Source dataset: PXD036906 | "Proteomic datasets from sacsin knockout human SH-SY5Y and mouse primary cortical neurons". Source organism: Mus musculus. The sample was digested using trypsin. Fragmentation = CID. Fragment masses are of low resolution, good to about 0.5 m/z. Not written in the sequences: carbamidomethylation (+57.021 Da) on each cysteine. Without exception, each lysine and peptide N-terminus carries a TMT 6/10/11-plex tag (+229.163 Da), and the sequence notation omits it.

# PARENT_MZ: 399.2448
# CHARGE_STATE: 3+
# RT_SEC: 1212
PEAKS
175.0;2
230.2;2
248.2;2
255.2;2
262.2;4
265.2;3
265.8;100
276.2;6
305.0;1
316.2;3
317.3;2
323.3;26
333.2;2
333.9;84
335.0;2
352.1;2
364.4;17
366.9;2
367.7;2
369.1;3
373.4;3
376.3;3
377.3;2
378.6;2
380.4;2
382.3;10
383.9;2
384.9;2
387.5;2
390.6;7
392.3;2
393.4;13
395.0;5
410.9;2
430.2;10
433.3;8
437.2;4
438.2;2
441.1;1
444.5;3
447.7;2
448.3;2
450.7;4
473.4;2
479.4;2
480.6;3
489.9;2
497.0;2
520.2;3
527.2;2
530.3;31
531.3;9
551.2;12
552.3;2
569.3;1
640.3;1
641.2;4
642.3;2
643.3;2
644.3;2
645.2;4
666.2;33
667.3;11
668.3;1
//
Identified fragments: y1 +K (376.3), y2 +G (433.3), y3 +P (530.3), y3^2+ (265.8), y4 +D (645.2), y4^2+ (323.3), b3 +HAL (551.2), b4 +D (666.2), b4^2+ (333.9), b5^2+ +P (382.3), precursor-18^3+ (393.4), y3 M+1 (531.3), b3 M+1 (552.3), b4 M+1 (667.3)
Best hit: HALDPGK
Estimated confidence: 0.99
Mods: only the fixed ones | Elemental formula: C48[13C]8H92N12[15N]2O14 | Monoisotopic mass: 1194.7127 Da | Intensity explained: 71% | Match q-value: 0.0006 | Protein's organism: Mus musculus | Neutral mass: 1194.713 Da